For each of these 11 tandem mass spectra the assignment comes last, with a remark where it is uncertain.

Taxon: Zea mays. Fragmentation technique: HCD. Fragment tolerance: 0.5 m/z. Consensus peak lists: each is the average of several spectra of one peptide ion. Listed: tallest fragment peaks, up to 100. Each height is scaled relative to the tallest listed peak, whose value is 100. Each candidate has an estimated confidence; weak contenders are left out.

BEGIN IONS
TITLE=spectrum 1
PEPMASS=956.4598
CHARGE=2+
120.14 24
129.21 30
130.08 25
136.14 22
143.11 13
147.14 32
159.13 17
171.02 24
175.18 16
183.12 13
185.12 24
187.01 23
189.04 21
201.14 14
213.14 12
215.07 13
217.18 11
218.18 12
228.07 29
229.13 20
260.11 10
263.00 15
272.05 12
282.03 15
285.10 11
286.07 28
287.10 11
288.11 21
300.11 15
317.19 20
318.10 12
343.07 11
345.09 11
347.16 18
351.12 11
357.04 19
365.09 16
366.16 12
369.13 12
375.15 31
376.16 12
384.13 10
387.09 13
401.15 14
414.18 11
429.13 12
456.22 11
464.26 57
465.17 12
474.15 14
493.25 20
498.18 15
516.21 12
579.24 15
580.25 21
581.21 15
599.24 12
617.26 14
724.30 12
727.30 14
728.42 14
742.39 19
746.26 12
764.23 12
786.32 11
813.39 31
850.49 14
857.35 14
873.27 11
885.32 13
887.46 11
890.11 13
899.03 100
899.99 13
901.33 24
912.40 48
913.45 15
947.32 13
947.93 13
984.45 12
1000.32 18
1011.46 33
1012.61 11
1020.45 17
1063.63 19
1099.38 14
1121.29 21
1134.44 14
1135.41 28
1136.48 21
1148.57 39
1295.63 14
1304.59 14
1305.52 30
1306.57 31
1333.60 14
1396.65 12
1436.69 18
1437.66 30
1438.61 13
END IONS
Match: DPSSETFHVVAYDFGIK
Estimated confidence: high
Competing matches: none in contention
Intensity explained: 43%
Residues the ladder does not order: none
Peak identities: 147.14 [y1], 260.11 [y2], 317.19 [y3], 464.26 [y4], 579.24 [y5], 742.39 [y6], 813.39 [y7], 912.40 [y8], 1011.46 [y9], 1148.57 [y10], 1295.63 [y11], 1396.65 [y12], 850.49 [y15++], 899.03 [y16++], 213.14 [b2], 300.11 [b3], 387.09 [b4], 516.21 [b5], 617.26 [b6], 764.23 [b7], 901.33 [b8], 1000.32 [b9], 1099.38 [b10], 1333.60 [b12], 724.30 [y6-H2O], 282.03 [b3-H2O], 369.13 [b4-H2O], 498.18 [b5-H2O], 599.24 [b6-H2O], 746.26 [b7-H2O], 185.12 [a2], 272.05 [a3], 120.14 [immonium F], 136.14 [immonium Y], 465.17 [y4 isotope], 913.45 [y8 isotope], 1012.61 [y9 isotope]

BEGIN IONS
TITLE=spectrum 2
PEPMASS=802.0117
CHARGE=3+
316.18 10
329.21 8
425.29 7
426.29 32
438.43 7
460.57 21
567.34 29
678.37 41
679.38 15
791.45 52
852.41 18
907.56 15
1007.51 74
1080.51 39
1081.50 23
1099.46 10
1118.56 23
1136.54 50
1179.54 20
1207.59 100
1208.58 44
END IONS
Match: DAEHNLGNC[Carbamidomethyl]SVAETDLEEGESK
Estimated confidence: fairly high
Competing matches: none in contention
Intensity explained: 84%
Residues the ladder does not order: D1-E3, H4-N5, L6-N8, C9-V11, T14-D15, E17-K22
Peak identities: 678.37 [y6], 791.45 [y7], 1007.51 [y9], 1136.54 [y10], 1207.59 [y11], 316.18 [b3], 567.34 [b5], 426.29 [b8++], 1118.56 [y10-H2O], 1080.51 [b10-H2O], 1179.54 [b11-H2O], 425.29 [a4], 679.38 [y6 isotope], 1208.58 [y11 isotope]

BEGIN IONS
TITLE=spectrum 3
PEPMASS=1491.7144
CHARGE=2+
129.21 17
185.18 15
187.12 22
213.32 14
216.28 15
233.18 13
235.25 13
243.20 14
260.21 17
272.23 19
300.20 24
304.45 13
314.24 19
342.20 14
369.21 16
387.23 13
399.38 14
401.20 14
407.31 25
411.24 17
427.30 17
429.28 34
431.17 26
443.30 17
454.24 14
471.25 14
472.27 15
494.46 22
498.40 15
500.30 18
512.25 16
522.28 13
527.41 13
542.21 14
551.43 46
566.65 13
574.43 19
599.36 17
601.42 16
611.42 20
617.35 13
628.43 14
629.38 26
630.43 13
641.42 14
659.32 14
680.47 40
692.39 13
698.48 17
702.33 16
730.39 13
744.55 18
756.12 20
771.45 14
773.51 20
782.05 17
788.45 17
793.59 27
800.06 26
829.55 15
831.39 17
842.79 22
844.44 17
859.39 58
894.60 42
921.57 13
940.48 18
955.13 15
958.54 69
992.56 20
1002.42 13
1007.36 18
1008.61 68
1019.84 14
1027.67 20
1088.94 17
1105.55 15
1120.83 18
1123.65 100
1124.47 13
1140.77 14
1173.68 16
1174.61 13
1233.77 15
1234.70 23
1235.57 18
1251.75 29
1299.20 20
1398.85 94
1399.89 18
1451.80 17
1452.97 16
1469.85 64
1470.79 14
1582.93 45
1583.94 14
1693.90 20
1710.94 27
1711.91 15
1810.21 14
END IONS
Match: DALEAEDDVSQVQLAFQN[Deamidated]NTLEGSFIK
Estimated confidence: medium
Competing matches: DALEAEDDVSQVQLAFQNN[Deamidated]TLEGSFIK (very low)
Same sequence; the site is what is uncertain.
Peak identities (top candidate): 260.21 [y2], 407.31 [y3], 494.46 [y4], 551.43 [y5], 680.47 [y6], 793.59 [y7], 894.60 [y8], 1008.61 [y9], 1123.65 [y10], 1251.75 [y11], 1398.85 [y12], 1469.85 [y13], 1582.93 [y14], 1710.94 [y15], 187.12 [b2], 300.20 [b3], 429.28 [b4], 500.30 [b5], 629.38 [b6], 744.55 [b7], 859.39 [b8], 958.54 [b9], 1173.68 [b11], 129.21 [y1-H2O], 1234.70 [y11-NH3], 1451.80 [y13-H2O], 1693.90 [y15-NH3], 411.24 [b4-H2O], 611.42 [b6-H2O], 940.48 [b9-H2O], 272.23 [a3], 472.27 [a5], 601.42 [a6], 831.39 [a8], 630.43 [b6 isotope], 1124.47 [y10 isotope], 1174.61 [b11 isotope], 1235.57 [y11-NH3 isotope], 1399.89 [y12 isotope], 1452.97 [y13-H2O isotope], 1470.79 [y13 isotope], 1583.94 [y14 isotope], 1711.91 [y15 isotope]

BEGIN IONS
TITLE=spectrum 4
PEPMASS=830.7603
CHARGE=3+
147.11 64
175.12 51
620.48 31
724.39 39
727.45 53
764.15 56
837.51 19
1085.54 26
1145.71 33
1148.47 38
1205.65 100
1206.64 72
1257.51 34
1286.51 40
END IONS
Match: AEGEDKFHSFHPVATILSYLTK
Estimated confidence: fairly high
Competing matches: none in contention
Intensity explained: 64%
Species: Zea mays
Residues the ladder does not order: A1-E2, G3-F10, P12-T15, L17-T21
Peak identities: 147.11 [y1], 724.39 [y6], 837.51 [y7], 1205.65 [y11], 1145.71 [y20++], 764.15 [y20+++], 1148.47 [b10], 1206.64 [y11 isotope]

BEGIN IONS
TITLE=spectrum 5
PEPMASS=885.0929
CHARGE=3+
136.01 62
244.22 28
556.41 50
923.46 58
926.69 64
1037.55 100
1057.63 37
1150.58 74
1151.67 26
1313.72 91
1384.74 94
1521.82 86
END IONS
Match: EDIQEAVPHLHAYINNEGETAFR
Estimated confidence: fairly high
Competing matches: none in contention
Intensity explained: 77%
Residues the ladder does not order: E1-L10, N16-R23
Peak identities: 923.46 [y8], 1037.55 [y9], 1150.58 [y10], 1313.72 [y11], 1384.74 [y12], 1521.82 [y13], 136.01 [immonium Y], 1151.67 [y10 isotope]

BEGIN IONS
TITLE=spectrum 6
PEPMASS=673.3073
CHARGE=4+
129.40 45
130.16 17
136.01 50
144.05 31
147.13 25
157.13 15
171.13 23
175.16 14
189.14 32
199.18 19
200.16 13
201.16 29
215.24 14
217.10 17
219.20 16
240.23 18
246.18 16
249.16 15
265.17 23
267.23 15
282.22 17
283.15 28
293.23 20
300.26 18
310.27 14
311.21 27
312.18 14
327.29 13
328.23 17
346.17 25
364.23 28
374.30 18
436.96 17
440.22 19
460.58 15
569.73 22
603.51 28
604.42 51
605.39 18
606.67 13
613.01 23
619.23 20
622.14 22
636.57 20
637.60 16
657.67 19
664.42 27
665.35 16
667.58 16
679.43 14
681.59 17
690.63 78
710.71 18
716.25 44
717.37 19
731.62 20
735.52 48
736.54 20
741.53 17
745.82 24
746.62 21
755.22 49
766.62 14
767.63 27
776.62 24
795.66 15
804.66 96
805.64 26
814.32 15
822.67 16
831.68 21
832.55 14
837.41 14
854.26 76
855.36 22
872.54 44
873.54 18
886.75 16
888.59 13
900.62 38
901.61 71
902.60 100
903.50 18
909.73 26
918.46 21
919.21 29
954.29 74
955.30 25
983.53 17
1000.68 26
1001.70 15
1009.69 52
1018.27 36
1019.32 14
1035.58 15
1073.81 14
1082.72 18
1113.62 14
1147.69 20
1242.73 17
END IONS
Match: DTM[Oxidation]YEQAEVVEHELQHMTEQVK
Estimated confidence: high
Competing matches: none in contention
Intensity explained: 38%
Residues the ladder does not order: D1-T2, T18-E19
Peak identities: 147.13 [y1], 246.18 [y2], 374.30 [y3], 604.42 [y5], 735.52 [y6], 872.54 [y7], 436.96 [y7++], 1000.68 [y8], 1113.62 [y9], 1242.73 [y10], 690.63 [y11++], 755.22 [y12++], 804.66 [y13++], 854.26 [y14++], 918.46 [y15++], 954.29 [y16++], 1018.27 [y17++], 1082.72 [y18++], 217.10 [b2], 364.23 [b3], 983.53 [y8-NH3], 199.18 [b2-H2O], 346.17 [b3-H2O], 189.14 [a2], 136.01 [immonium Y], 605.39 [y5 isotope], 736.54 [y6 isotope], 873.54 [y7 isotope], 1001.70 [y8 isotope]

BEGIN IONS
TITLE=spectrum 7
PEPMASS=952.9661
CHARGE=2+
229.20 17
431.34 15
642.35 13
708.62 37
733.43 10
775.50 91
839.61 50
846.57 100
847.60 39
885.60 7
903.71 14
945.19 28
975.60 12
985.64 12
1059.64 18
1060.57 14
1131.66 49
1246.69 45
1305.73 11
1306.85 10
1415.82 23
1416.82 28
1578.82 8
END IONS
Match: AASPYGIDFHAGTAGAVSGR
Estimated confidence: fairly high
Competing matches: none in contention
Intensity explained: 57%
Residues the ladder does not order: A1-P4, G6-H10, A11-G15, A16-R20
Peak identities: 846.57 [y10], 1415.82 [y15], 708.62 [y15++], 1578.82 [y16], 1059.64 [b10], 1416.82 [b15], 642.35 [b7-H2O], 775.50 [y9 or b8], 847.60 [y10 isotope], 1060.57 [b10 isotope]

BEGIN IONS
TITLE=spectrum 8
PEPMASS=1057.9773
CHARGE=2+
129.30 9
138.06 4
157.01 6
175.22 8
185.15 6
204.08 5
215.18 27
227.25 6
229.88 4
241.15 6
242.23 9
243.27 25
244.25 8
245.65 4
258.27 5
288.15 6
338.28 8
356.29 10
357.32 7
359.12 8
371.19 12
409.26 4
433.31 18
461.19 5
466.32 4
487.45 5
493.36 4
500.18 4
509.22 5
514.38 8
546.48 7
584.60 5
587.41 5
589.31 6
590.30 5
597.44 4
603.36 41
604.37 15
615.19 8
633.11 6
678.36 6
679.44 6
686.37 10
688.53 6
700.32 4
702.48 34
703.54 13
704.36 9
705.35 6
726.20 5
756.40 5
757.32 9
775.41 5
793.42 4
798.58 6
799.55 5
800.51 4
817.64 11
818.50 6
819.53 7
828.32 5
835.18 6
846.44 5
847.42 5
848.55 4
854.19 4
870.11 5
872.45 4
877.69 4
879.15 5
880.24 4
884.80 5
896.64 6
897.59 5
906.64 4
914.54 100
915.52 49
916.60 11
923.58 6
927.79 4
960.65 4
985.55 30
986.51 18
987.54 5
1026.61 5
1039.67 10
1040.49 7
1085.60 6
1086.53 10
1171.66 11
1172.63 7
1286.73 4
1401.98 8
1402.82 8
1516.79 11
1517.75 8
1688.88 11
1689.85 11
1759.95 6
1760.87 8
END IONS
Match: EILAGDDDDDAAPDVGLGNSR
Estimated confidence: high
Competing matches: none in contention
Intensity explained: 57%
Residues the ladder does not order: E1-I2, G5-D6, D10-A11, G18-S20
Peak identities: 175.22 [y1], 433.31 [y4], 546.48 [y5], 603.36 [y6], 702.48 [y7], 817.64 [y8], 914.54 [y9], 985.55 [y10], 493.36 [y10++], 1171.66 [y12], 1286.73 [y13], 1516.79 [y15], 1688.88 [y17], 1759.95 [y18], 243.27 [b2], 356.29 [b3], 896.64 [y9-H2O], 1039.67 [y11-NH3], 338.28 [b3-H2O], 409.26 [b4-H2O], 466.32 [b5-H2O], 215.18 [a2], 686.37 [a7], 604.37 [y6 isotope], 703.54 [y7 isotope], 818.50 [y8 isotope], 915.52 [y9 isotope], 986.51 [y10 isotope], 1040.49 [y11-NH3 isotope], 1172.63 [y12 isotope], 1517.75 [y15 isotope], 1689.85 [y17 isotope]

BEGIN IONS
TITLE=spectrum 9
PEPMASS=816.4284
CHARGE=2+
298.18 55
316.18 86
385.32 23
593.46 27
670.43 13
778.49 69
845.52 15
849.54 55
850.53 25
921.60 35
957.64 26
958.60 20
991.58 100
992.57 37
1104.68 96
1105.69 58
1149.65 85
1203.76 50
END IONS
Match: EADIVIAAAGQAMMIK
Estimated confidence: fairly high
Competing matches: none in contention
Intensity explained: 75%
Residues the ladder does not order: E1-D3, G10-Q11, A12-K16
Peak identities: 593.46 [y5], 778.49 [y7], 849.54 [y8], 991.58 [y10], 1104.68 [y11], 1203.76 [y12], 316.18 [b3], 298.18 [b3-H2O], 850.53 [y8 isotope], 992.57 [y10 isotope], 1105.69 [y11 isotope]

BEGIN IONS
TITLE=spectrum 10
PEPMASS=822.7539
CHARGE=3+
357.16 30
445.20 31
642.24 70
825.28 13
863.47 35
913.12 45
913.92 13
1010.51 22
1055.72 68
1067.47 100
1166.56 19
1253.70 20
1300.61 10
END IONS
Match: DKIDAVVVDEESVGSVNQHGIGAK
Estimated confidence: fairly high
Competing matches: none in contention
Intensity explained: 94%
Residues the ladder does not order: D1-I3, D4-V6, V8-E11, S15-H19, G20-K24
Peak identities: 445.20 [y5], 1010.51 [y10], 1067.47 [y11], 1166.56 [y12], 1253.70 [y13], 863.47 [y17++], 913.12 [y18++], 1055.72 [y21++], 357.16 [b3], 1300.61 [b12], 642.24 [b6 or y19+++]

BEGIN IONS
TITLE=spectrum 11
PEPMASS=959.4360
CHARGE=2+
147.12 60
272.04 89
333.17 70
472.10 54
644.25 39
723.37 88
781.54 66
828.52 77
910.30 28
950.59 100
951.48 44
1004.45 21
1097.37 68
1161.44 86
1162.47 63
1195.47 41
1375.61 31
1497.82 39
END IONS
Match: DGAIDATIDHAN[Deamidated]GWM[Oxidation]VSK
Estimated confidence: medium
Competing matches: DGAIDATIDHAN[Deamidated]GW[Oxidation]MVSK (very low)
Same sequence; the site is what is uncertain.
Peak identities (top candidate): 147.12 [y1], 333.17 [y3], 723.37 [y6], 1161.44 [y10], 1375.61 [y12], 781.54 [y14++], 472.10 [b5], 644.25 [b7], 1195.47 [b12], 950.59 [parent-H2O++], 1162.47 [y10 isotope]